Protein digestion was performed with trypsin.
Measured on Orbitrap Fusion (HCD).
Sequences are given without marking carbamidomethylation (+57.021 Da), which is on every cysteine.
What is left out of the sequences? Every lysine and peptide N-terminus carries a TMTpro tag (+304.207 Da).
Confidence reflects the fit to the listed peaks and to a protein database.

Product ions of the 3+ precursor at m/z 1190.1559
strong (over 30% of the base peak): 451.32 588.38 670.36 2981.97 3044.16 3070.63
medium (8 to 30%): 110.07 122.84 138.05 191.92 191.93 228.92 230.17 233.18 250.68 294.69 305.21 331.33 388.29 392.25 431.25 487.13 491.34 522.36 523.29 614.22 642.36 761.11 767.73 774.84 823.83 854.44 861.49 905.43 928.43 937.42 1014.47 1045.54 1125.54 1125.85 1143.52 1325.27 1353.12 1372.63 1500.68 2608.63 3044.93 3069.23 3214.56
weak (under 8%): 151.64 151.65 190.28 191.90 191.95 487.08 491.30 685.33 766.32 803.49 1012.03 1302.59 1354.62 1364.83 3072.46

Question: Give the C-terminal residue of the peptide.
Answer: Lysine (K)

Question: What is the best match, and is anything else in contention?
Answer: SMFPSCEGTAQPLDNS[+79.9663]M[+15.9949]GDS[+79.9663]DCLHK
Match confidence: fairly confident, 90%

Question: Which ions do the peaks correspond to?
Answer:
- y1, 451.32
- y2, 588.38
- y2++, 294.69
- y4, 861.49
- y4++, 431.25
- b1, 392.25
- b2, 523.29
- b3, 670.36
- b5, 854.44
- b6, 1014.47
- b7, 1143.52
- b10, 1372.63
- b11, 1500.68
- y6-H3PO4, 1045.54
- y10-H3PO4++, 766.32
- b10-H2O, 1354.62
- a3, 642.36
- immonium H, 110.07
- cleaved tag, 305.21

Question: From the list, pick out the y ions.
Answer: y1, y2 and y4.